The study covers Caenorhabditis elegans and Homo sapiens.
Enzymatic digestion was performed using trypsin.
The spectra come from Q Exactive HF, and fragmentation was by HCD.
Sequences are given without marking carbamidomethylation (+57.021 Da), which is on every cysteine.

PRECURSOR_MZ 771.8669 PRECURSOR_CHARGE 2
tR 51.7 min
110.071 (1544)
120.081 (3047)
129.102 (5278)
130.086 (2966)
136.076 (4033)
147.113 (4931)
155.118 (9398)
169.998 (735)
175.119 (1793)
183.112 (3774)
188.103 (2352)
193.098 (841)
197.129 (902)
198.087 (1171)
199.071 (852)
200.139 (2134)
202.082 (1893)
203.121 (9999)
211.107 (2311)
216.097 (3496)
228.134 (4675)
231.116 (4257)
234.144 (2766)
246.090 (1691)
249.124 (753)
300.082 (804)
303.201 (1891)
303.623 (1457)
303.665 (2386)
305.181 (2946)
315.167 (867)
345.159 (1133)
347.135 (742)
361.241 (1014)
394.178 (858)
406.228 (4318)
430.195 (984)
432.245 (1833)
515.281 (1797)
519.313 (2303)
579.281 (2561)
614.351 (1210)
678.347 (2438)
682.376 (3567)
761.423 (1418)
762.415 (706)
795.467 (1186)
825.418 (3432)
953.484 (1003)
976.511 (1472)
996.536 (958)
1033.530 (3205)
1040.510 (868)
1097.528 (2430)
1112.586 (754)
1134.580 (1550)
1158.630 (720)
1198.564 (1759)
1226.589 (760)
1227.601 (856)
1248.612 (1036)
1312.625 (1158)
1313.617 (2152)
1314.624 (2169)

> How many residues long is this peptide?
Residues: 14.

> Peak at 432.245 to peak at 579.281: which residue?
The residue mass of methionine (M) with oxidation is 147.035, which matches the gap of 147.036.

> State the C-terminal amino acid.
The residue is lysine (K).

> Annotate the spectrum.
147.113 (y1) | 303.201 (y3) | 432.245 (y4) | 579.281 (y5) | 678.347 (y6) | 825.418 (y7) | 953.484 (y8) | 1040.510 (y9) | 1097.528 (y10) | 1198.564 (y11) | 1312.625 (y12) | 231.116 (b2) | 345.159 (b3) | 129.102 (y1-H2O) | 130.086 (y1-NH3) | 515.281 (y5-CH4SO) | 614.351 (y6-CH4SO) | 761.423 (y7-CH4SO) | 976.511 (y9-CH4SO) | 1033.530 (y10-CH4SO) | 1134.580 (y11-CH4SO) | 203.121 (a2) | 347.135 (int(MNT)) | 394.178 (int(FVM[Oxidation])) | 120.081 (F immonium)

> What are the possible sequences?
VMNTGSQFVM[Oxidation]EGVK (prob. 0.99)
Likely co-fragmented peptide: INSDDSNLYLTASK/2 at m/z 770.88, with 228.134 (b2) | 234.144 (y2) | 305.181 (y3) | 315.167 (b3) | 406.228 (y4) | 430.195 (b4) | 519.313 (y5) | 682.376 (y6) | 996.536 (y9) | 1226.589 (y11) | 1313.617 (y12)